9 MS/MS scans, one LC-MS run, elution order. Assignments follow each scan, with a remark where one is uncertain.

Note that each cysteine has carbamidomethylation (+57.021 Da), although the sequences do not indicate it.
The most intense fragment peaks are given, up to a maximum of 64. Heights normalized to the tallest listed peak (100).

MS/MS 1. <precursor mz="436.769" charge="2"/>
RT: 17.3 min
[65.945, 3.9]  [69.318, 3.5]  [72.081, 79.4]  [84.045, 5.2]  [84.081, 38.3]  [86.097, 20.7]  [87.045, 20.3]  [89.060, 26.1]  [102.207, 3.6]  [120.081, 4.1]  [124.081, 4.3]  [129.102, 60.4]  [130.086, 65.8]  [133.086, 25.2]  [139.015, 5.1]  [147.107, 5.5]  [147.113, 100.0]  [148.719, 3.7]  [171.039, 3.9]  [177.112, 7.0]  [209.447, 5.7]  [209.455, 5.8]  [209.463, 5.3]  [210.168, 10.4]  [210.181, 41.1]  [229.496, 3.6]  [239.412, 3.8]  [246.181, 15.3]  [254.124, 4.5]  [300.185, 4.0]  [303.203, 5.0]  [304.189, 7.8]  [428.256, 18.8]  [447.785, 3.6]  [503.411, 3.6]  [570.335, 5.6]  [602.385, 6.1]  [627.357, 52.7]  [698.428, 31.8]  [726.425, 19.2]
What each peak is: 147.113: y1 +K | 246.181: y2 +V | 303.203: y3 +G | 602.385: y6 +VSL | 570.335: b5 | 627.357: b6 +G | 726.425: b7 +V | 129.102: y1-H2O | 130.086: y1-NH3 | 254.124: b2-NH3 | 698.428: a7 | 428.256: precursor-NH3 2+ | 72.081: imm. V | 84.081: imm. K-NH3 | 86.097: imm. L/I
Possible peptides:
- NRVSLGVK (medium)
Measured neutral mass: 871.523 Da

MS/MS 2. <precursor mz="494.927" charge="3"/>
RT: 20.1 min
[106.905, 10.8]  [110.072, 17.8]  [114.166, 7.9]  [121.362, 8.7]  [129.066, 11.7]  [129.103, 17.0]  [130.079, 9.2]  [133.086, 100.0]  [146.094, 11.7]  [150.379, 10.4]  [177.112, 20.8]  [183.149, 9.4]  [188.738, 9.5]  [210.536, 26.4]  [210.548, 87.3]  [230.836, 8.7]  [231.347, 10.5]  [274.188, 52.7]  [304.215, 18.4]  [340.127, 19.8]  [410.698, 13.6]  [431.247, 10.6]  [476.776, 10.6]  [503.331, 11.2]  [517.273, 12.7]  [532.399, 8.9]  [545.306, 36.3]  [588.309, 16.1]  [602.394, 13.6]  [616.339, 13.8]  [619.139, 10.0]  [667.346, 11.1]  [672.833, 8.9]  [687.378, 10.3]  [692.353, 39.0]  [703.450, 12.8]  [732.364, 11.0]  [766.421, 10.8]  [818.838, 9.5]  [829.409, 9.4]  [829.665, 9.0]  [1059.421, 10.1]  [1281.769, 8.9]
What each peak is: 274.188: y2 +VR | 517.273: y5 +GAD | 588.309: y6 +A | 692.353: y14 2+ | 766.421: b8
Possible peptides:
- VPVRAGDAEAGADVR (fairly high)
Matched intensity: 17%
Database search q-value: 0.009
Measured neutral mass: 1481.759 Da
Order not fixed by the main ion series: P2-A8, G11-D13, V14-R15

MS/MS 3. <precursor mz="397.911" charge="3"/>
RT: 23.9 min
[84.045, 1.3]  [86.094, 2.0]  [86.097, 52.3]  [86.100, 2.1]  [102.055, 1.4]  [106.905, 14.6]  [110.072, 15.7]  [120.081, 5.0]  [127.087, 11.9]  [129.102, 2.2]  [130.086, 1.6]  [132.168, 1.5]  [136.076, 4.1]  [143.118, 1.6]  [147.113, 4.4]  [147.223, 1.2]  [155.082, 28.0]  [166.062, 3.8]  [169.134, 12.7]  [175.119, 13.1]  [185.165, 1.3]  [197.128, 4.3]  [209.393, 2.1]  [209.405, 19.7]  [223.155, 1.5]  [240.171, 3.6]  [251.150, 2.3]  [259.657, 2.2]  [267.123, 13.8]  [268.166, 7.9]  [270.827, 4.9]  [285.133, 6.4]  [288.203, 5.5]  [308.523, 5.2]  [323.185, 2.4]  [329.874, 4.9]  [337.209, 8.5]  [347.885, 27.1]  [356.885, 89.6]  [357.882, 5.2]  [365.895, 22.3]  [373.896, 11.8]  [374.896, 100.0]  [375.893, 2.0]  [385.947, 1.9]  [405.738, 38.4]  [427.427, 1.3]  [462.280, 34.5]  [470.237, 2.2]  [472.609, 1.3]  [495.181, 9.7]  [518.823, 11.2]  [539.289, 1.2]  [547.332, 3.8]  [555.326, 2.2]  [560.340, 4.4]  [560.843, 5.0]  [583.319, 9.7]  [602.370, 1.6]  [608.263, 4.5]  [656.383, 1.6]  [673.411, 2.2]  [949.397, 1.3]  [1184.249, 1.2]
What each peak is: nothing assigned
Possible peptides: unassigned
Measured neutral mass: 1190.711 Da

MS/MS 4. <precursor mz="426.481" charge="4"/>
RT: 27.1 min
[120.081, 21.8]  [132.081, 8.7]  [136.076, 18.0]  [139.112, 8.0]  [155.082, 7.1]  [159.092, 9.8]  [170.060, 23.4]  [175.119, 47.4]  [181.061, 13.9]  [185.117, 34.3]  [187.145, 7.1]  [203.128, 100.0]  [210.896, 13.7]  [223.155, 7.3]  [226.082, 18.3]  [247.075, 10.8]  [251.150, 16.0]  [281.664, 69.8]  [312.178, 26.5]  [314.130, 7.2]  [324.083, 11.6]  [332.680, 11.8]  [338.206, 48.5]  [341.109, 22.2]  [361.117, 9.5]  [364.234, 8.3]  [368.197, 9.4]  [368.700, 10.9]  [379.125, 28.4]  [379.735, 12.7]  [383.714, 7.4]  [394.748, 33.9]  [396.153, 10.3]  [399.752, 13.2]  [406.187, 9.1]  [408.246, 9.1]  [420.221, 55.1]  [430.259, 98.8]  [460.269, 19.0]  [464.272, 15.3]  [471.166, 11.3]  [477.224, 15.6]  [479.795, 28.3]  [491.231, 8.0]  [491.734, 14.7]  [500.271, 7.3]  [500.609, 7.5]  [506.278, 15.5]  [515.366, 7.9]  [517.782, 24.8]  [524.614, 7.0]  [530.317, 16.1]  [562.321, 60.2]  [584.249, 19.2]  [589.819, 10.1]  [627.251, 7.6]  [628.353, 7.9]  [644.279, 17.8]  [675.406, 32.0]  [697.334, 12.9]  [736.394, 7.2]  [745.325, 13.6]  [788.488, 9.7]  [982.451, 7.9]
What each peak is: 175.119: y1 +R | 379.735: y6 2+ | 430.259: y7 2+ +T | 479.795: y8 2+ +V | 530.317: y9 2+ +T | 506.278: y13 3+ | 644.279: b5 | 745.325: b6 +T | 628.353: y5-NH3 | 627.251: b5-NH3 | 314.130: b5-NH3 2+ | 159.092: imm. W
Possible peptides:
- WREGDTVTIRVTNR (fairly high)
Matched intensity: 22%
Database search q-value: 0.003
Measured neutral mass: 1701.895 Da
Order not fixed by the main ion series: R2-D5, I9-N13

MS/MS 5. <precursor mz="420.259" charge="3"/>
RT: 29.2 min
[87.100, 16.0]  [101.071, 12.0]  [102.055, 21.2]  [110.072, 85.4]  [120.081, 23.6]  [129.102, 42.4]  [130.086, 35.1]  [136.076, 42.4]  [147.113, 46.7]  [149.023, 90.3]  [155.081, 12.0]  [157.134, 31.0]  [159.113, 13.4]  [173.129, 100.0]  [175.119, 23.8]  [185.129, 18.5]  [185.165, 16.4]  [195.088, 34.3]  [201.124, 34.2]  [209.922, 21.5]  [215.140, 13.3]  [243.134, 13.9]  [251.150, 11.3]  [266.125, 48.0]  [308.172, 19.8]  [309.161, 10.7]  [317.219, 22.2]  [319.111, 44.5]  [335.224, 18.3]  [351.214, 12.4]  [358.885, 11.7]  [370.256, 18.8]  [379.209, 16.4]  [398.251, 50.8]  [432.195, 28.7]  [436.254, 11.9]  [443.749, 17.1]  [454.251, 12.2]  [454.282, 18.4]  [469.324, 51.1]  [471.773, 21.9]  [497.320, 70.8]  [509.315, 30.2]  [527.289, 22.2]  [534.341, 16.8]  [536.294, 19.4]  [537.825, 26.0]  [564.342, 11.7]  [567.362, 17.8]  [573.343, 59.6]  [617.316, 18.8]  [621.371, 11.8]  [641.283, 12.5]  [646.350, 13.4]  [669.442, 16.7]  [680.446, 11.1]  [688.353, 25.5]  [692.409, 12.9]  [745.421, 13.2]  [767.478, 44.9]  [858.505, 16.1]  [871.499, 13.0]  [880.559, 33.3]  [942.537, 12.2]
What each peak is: nothing assigned
Possible peptides: unknown
Measured neutral mass: 1257.755 Da
Seems to contain ions of: RLGAVIEASDVRPAVK [z=4] - 147.113: y1 | 317.219: y3 | 398.251: b4 | 497.320: b5 | 669.442: y6 | 871.499: y8 | 942.537: y9

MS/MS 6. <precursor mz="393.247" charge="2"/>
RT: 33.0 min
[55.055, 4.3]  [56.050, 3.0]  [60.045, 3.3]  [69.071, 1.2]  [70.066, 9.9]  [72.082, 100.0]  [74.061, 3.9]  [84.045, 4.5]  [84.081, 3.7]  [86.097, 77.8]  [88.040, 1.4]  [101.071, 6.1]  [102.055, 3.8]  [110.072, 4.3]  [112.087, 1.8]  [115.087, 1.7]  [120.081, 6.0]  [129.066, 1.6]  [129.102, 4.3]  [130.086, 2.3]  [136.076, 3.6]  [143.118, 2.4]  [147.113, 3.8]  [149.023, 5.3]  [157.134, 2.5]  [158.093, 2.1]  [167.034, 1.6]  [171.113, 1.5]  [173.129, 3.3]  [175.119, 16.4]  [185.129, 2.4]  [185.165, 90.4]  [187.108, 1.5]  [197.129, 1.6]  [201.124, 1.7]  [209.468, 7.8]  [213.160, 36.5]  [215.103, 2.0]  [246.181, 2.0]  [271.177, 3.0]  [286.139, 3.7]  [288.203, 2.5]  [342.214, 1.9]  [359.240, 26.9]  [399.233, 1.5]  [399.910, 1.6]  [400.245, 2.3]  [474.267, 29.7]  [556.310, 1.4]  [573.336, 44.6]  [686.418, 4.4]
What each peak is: 175.119: y1 +R | 288.203: y2 +I | 359.240: y3 +A | 474.267: y4 +D | 573.336: y5 +V | 686.418: y6 +L | 213.160: b2 +VL | 158.093: y1-NH3 | 271.177: y2-NH3 | 342.214: y3-NH3 | 556.310: y5-NH3 | 185.165: a2 | 157.134: int AI-CO | 185.129: int AI | 187.108: int VD-CO | 215.103: int VD | 286.139: int VDA | 72.082: imm. V | 86.097: imm. L/I | 88.040: imm. D | 112.087: imm. R-NH3
Possible peptides:
- VLVDAIR (fairly high)
Matched intensity: 81%
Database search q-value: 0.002
Measured neutral mass: 784.479 Da
Order not fixed by the main ion series: none

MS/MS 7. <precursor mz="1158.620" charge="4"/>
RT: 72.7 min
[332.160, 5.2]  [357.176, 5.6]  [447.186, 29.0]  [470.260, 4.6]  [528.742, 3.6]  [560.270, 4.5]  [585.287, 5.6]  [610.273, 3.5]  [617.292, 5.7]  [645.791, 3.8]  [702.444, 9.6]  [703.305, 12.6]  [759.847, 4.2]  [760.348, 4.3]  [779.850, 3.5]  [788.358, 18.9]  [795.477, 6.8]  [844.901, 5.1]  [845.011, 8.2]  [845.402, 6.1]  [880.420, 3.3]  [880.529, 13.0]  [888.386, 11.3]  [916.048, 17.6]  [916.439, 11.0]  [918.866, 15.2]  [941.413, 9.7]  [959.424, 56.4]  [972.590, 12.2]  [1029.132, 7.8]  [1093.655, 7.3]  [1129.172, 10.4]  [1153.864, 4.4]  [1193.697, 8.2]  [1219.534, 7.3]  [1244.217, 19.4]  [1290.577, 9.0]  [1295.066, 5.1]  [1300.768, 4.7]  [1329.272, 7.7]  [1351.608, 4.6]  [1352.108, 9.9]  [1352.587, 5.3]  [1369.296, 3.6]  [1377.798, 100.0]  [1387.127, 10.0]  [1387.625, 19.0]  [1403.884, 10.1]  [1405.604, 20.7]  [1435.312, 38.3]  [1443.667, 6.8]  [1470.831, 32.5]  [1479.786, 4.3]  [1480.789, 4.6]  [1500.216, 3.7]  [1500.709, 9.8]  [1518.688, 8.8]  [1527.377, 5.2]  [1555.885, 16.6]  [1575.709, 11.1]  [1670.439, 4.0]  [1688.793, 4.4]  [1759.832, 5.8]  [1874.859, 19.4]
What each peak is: nothing assigned
Possible peptides: no confident match
Measured neutral mass: 4630.451 Da

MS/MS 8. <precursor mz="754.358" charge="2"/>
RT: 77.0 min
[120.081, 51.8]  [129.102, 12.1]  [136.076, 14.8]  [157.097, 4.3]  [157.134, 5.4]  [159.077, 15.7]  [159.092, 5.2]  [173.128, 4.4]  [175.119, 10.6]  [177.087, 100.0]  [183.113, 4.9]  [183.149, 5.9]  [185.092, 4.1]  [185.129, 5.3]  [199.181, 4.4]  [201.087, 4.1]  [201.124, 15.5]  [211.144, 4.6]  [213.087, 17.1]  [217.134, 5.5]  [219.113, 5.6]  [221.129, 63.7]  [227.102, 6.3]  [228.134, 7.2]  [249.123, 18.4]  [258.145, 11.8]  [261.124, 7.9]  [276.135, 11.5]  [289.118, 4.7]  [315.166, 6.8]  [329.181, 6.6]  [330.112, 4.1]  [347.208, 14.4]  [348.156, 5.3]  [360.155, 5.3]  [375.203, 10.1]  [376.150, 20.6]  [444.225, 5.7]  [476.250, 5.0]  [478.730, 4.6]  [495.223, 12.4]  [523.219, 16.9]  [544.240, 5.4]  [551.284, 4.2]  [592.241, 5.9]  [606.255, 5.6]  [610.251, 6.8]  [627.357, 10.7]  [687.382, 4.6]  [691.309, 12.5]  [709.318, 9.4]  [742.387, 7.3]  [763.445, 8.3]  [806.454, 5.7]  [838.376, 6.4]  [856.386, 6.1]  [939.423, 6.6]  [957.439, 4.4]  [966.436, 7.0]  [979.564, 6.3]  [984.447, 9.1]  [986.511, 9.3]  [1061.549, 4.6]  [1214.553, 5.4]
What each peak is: nothing assigned
Possible peptides: none found
Measured neutral mass: 1506.701 Da

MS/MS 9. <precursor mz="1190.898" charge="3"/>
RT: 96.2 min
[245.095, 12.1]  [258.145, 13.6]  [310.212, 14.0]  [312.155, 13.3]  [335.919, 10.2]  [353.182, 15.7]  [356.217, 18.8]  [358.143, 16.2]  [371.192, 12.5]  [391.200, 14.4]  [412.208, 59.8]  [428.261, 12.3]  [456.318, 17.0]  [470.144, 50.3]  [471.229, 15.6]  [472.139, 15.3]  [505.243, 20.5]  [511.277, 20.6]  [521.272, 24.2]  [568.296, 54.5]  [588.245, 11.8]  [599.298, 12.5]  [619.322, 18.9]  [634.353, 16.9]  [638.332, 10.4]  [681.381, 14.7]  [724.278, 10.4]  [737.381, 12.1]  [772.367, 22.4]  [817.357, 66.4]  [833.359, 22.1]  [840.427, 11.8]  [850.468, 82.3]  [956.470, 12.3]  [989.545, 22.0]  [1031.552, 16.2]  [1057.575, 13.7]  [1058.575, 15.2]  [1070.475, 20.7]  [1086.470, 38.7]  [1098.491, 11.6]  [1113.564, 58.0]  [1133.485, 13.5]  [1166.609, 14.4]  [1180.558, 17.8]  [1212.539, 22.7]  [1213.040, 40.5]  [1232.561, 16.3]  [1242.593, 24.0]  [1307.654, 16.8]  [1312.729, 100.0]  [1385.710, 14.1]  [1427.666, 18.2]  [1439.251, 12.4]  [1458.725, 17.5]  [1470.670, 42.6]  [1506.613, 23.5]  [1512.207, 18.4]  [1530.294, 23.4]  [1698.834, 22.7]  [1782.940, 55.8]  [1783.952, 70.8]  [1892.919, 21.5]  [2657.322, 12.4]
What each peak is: nothing assigned
Possible peptides: unknown
Measured neutral mass: 3569.672 Da

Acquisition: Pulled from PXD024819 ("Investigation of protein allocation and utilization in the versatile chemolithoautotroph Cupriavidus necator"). The specimen is from Cupriavidus necator H16. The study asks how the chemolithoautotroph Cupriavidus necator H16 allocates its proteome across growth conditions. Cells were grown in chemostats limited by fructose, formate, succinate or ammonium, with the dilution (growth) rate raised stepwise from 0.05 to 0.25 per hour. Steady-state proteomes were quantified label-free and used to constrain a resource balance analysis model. Conditions of this sample: strain: H16 (DSM 428); genome: GCA_000009285.2; material: whole cells; setting: chemostat steady state; medium: minimal medium, ammonium limitation (fructose carbon source); dilution rate: 0.20 per hour. The digest was prepared with trypsin. How were the spectra acquired? On Q Exactive HF, using HCD.